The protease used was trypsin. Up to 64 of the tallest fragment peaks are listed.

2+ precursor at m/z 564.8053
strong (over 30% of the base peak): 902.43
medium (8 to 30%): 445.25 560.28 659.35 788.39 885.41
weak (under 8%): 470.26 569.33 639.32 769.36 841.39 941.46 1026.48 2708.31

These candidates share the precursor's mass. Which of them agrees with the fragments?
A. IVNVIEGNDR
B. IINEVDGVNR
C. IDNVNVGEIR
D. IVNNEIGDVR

B - IINEVDGVNR. Totals of matched b and y ions: 0 for A, 7 for B, 1 for C and 0 for D.

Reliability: 0.99
What each peak is: 902.43 [y8], 659.35 [y6], 885.41 [y8-NH3], 560.28 [y5], 788.39 [y7], 445.25 [y4], 470.26 [b4], 569.33 [b5]